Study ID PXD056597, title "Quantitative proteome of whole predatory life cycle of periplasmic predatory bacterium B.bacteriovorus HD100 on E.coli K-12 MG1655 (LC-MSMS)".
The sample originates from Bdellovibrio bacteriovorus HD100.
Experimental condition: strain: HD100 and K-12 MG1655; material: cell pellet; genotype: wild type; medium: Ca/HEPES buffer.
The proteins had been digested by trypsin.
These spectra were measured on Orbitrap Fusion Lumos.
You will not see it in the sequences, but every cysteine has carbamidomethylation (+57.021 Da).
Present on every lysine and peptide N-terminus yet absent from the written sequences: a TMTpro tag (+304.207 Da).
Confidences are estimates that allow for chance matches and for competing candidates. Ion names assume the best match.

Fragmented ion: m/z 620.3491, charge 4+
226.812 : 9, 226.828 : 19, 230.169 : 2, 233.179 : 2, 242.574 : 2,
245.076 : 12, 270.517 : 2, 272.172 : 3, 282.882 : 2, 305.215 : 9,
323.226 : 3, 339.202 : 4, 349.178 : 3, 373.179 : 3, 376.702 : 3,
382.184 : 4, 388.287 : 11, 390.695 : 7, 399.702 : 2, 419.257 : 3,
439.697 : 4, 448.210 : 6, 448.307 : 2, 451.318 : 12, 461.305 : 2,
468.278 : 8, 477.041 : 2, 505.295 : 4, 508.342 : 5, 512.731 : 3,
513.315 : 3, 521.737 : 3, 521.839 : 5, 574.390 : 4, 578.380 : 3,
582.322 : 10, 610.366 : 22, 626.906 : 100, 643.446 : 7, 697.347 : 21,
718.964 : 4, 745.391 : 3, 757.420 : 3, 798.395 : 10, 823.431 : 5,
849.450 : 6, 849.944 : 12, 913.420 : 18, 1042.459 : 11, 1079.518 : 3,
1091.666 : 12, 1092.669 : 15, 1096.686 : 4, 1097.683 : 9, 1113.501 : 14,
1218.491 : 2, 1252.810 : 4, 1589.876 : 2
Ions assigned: 272.172 y2+, 513.315 y4+, 610.366 y5+, 521.839 y6++, 578.380 y7++, 1252.810 y8+, 626.906 y8++, 718.964 y10++, 468.278 b1+, 582.322 b2+, 697.347 b3+, 798.395 b4+, 913.420 b5+, 1042.459 b6+, 1113.501 b7+, 245.076 int DE, 339.202 int PIQ, 643.446 int PLK, 305.215 whole tag
Proposed peptide: YNDTDEAIPLKPIQPR - 99%
Calculated monoisotopic mass: 2477.3775 Da
Precursor error: -4.1 ppm
Share of listed intensity explained: 57%
Bond coverage: 13 of 15
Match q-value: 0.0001
Measured neutral mass: 2477.367 Da
Order not shown by the fragments: I13-Q14, P15-R16